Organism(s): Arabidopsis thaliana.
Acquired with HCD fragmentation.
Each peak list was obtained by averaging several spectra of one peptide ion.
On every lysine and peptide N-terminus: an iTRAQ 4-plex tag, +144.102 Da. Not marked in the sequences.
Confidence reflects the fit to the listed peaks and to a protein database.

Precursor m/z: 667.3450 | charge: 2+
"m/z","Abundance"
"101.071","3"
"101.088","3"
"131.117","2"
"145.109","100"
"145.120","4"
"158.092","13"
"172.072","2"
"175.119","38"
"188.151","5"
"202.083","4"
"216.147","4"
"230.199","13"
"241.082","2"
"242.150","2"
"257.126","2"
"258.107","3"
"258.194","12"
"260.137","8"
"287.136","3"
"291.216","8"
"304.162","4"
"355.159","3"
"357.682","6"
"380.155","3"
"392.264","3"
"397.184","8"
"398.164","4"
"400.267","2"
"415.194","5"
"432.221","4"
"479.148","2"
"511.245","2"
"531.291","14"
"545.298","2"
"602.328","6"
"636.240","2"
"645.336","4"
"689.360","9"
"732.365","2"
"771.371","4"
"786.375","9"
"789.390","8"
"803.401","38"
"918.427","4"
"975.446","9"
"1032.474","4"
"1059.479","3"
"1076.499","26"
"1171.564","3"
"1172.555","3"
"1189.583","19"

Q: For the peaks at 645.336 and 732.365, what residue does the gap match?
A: The distance between the peaks is 87.029, which fits the residue mass of serine (S), 87.032.

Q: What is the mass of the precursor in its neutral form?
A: 1332.675 Da = 2 × (m/z − 1.00728).

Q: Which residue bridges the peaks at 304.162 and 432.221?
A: Observed difference: 128.059. Matching residue: glutamine (Q). Residue mass: 128.059.

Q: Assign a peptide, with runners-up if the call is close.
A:
1) ITGDNSGLQER (prob. 99%)

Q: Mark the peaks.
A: 145.109 [whole tag] | 803.401 [y7] | 175.119 [y1] | 1076.499 [y10] | 531.291 [b4] | 158.092 [y1-NH3] | 230.199 [a1] | 258.194 [b1] | 975.446 [y9] | 786.375 [y7-NH3] | 689.360 [y6] | 789.390 [b7] | 602.328 [y5] | 415.194 [y3-NH3] | 645.336 [b5] | 432.221 [y3] | 304.162 [y2] | 202.083 [internal-NS] | 771.371 [b7-H2O] | 918.427 [y8] | 258.107 [internal-QE] | 287.136 [y2-NH3] | 1059.479 [y10-NH3] | 101.071 [Imm-Q] | 732.365 [b6] | 242.150 [internal-LQ]